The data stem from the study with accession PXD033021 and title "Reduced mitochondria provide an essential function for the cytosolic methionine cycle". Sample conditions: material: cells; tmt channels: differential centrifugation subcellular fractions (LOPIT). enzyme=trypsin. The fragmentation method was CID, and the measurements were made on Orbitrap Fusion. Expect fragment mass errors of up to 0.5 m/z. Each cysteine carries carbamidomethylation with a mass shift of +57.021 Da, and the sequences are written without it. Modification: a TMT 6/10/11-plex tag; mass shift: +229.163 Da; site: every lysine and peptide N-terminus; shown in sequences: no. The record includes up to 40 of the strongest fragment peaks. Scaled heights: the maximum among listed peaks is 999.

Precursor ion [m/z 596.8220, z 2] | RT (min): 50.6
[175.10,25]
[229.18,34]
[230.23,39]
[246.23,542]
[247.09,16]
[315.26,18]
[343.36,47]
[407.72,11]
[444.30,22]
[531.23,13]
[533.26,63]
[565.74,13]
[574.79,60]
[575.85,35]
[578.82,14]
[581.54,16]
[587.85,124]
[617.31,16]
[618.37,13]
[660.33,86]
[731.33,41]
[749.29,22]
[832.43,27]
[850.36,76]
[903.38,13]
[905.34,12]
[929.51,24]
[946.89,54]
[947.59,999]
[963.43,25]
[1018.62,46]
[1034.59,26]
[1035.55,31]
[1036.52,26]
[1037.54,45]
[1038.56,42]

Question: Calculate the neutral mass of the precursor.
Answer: Neutral mass: 1191.629 Da; formula: (m/z − 1.00728) × 2.

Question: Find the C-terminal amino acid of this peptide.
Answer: Arginine, symbol R.

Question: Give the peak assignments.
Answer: 175.10 y1, 246.23 y2, 533.26 y5, 749.29 y7, 850.36 y8, 343.36 b1, 444.30 b2, 660.33 b4, 947.59 b7, 1018.62 b8, 229.18 y2-NH3, 929.51 b7-H2O, 315.26 a1, 587.85 parent-H2O 2+

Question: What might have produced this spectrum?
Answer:
#1 LTSEATDAR [almost certain]